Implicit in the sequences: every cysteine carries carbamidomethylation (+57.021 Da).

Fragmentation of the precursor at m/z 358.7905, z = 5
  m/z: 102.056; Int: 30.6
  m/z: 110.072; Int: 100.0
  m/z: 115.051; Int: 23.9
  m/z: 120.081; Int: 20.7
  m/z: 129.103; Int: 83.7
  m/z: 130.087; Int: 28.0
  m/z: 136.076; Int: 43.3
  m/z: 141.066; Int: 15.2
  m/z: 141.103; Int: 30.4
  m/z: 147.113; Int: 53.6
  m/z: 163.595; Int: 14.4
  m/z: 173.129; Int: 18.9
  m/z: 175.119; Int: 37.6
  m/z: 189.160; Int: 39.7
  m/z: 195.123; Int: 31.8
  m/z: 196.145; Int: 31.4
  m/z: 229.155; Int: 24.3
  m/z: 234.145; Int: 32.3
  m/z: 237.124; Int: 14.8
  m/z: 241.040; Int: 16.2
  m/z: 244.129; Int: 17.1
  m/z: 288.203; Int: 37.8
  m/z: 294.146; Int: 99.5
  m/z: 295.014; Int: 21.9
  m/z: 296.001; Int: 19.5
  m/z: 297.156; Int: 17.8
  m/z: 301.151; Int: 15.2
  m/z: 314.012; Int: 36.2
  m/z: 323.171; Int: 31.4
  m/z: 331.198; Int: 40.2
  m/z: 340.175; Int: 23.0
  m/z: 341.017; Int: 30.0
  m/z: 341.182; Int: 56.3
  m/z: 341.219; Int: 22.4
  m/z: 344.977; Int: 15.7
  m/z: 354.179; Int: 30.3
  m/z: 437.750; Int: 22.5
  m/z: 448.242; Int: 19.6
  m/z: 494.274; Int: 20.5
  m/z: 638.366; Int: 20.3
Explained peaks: 110.07 [imm H], 129.10 [y1-H2O], 147.11 [y1], 331.20 [y3], 234.15 [y2], 102.06 [a1], 354.18 [b2-H2O], 130.09 [y1-NH3], 437.75 [y8 2+], 638.37 [y6]
Ranking:
1. EK[GG]AN[Deamidated]GTTVHVGIHPSK (moderate, 70%)
2. something unlisted (very low, 30%)
Neutral mass: 1788.916 Da

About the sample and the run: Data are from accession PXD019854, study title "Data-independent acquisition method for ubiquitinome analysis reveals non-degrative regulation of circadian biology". Sample organism: Homo sapiens. Experimental condition: strain: U2OS; material: cells; treatment: MG132 (proteasome inhibitor); dose: 10 µM; time: 4 h; medium: DMEM with 10% fetal bovine serum; extract: diGly (K-ε-GG) antibody enrichment; fraction: pool P2. Digested with trypsin. Fragmentation: HCD; instrument: Q Exactive.